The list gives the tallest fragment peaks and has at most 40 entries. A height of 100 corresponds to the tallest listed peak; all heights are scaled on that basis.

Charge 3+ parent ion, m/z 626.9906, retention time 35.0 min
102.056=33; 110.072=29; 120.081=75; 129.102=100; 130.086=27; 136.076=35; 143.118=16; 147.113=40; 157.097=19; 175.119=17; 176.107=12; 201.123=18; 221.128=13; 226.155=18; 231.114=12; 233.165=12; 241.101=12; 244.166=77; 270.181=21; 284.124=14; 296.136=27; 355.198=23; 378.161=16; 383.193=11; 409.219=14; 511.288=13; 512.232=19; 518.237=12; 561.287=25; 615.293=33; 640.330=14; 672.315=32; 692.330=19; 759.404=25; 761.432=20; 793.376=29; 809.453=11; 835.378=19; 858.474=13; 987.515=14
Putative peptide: FTVKPADVEVTMTSEPK
Match confidence: confident
Alternatives: none
Mods: none; Formula: C83H135N19O28S; Theoretical neutral mass: 1877.9445 Da; Error: +2.9 ppm; Cleavages seen: 8 of 16; Protein match: Leucine-rich repeat-containing protein 37B (LRRC37B, Q96QE4); Observed mass: 1877.950 Da
Peak identities: 102.056 -> Imm-E; 120.081 -> Imm-F; 129.102 -> y(1)-H2O+; 130.086 -> y(1)-NH3+; 147.113 -> y(1)+; 221.128 -> a(2)+; 226.155 -> y(2)-H2O+; 231.114 -> b(2)-H2O+; 244.166 -> y(2)+; 284.124 -> int PAD; 355.198 -> y(3)-H2O+; 383.193 -> int PADV; 512.232 -> int PADVE; 561.287 -> y(5)+; 692.330 -> y(6)+; 759.404 -> b(7)+; 793.376 -> y(7)+; 858.474 -> b(8)+; 987.515 -> b(9)+

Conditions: The sample is from Homo sapiens. The sample: material: ejaculated spermatozoa. Protease: trypsin. The method of fragmentation was HCD.